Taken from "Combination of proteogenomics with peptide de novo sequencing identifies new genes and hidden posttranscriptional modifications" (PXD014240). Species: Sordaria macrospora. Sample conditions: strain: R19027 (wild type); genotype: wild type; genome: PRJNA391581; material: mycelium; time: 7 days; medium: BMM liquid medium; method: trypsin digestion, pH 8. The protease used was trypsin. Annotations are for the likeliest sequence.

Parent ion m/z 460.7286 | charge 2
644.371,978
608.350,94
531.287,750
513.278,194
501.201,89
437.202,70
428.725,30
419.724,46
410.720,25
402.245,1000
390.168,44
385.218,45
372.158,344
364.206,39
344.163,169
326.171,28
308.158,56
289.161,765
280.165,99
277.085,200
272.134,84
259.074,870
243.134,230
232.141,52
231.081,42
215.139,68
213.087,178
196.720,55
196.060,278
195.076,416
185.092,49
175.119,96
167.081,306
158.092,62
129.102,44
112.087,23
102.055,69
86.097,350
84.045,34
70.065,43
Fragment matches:
175.119  y1
232.141  y2
289.161  y3
402.245  y4
531.287  y5
644.371  y6
277.085  b2
390.168  b3
158.092  y1-NH3
272.134  y3-NH3
385.218  y4-NH3
513.278  y5-H2O
213.087  b2-CH4SO
259.074  b2-H2O
326.171  b3-CH4SO
372.158  b3-H2O
501.201  b4-H2O
102.055  a1
215.139  internal LE-CO
243.134  internal LE
84.045  imm E-H2O
86.097  imm L/I
112.087  imm R-NH3
ID: EM(+15.99)LELGGR
Confidence: 0.99
Other possibilities: nothing close
Mods: oxidation on M2 | Elemental formula: C37H65N11O14S | Share of listed intensity explained: 78% | Bonds covered: 6 of 7 | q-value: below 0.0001 | From protein: BTB domain-containing protein (SMACR_07310, A0A8S8ZHR1) | Residues: 189-196 | Precursor neutral mass: 919.443 Da | Order taken from the database: E1-M2